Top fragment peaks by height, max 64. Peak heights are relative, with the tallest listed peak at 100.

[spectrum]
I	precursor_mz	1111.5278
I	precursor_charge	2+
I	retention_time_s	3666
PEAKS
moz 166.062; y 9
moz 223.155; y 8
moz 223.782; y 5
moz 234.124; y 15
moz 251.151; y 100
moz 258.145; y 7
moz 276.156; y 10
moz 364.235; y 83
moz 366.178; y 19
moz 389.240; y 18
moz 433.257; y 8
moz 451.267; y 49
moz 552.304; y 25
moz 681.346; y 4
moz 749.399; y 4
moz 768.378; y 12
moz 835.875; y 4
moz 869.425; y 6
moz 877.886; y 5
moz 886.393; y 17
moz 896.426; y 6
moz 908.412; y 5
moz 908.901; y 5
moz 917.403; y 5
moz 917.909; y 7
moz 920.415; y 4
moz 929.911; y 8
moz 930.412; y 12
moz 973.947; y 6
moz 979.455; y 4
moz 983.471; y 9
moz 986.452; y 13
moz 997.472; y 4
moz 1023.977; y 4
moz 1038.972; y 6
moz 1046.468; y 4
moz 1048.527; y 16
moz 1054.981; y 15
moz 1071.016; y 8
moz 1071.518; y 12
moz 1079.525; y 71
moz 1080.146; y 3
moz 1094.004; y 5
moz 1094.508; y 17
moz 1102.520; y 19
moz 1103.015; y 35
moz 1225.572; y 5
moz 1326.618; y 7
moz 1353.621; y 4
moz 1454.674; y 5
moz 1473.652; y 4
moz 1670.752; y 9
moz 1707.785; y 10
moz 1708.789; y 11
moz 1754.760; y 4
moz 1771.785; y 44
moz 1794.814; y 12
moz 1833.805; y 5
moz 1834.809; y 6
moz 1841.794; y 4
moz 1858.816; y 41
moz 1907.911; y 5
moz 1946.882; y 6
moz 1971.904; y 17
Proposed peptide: LHISPSNM[Oxidation]TNQNTSEYLEK
Confidence: high
PTMs: oxidation on M8 | Matched intensity: 86% | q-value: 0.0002 | Observed mass: 2221.041 Da
Ion assignments: a2 at 223.155; b2 at 251.151; y2-H2O at 258.145; y2 at 276.156; b3 at 364.235; y3 at 389.240; b4-H2O at 433.257; b4 at 451.267; y4 at 552.304; y5 at 681.346; b7 at 749.399; y6 at 768.378; b15++ at 835.875; y7 at 869.425; y15-NH3++ at 877.886; y15++ at 886.393; b8 at 896.426; b16-H2O++ at 908.412; b16-NH3++ at 908.901; b16++ at 917.403; b16++ isotope at 917.909; y16++ at 929.911; y16++ isotope at 930.412; b17++ at 973.947; y8 at 983.471; y17++ at 986.452; b9 at 997.472; y18-NH3++ at 1046.468; y18++ at 1054.981; precursor-CH4SO++ at 1079.525; precursor-H2O++ at 1102.520; precursor-NH3++ at 1103.015; y10 at 1225.572; y11 at 1326.618; b12 at 1353.621; b13 at 1454.674; y12 at 1473.652; b15 at 1670.752; y15-CH4SO at 1707.785; y15-CH4SO isotope at 1708.789; y15-NH3 at 1754.760; y15 at 1771.785; y16-CH4SO at 1794.814; b16 at 1833.805; b16 isotope at 1834.809; y16-NH3 at 1841.794; y16 at 1858.816; y17-CH4SO at 1907.911; b17 at 1946.882; y17 at 1971.904

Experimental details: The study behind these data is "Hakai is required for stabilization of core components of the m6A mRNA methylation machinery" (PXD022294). Derived from Drosophila melanogaster. Sample conditions: strain: S2R+; material: cells; silac mix: Hakai knockdown (heavy) vs lacZ control knockdown (light), forward. The digestion used trypsin. Spectra were acquired by HCD fragmentation; the instrument was Q Exactive Plus.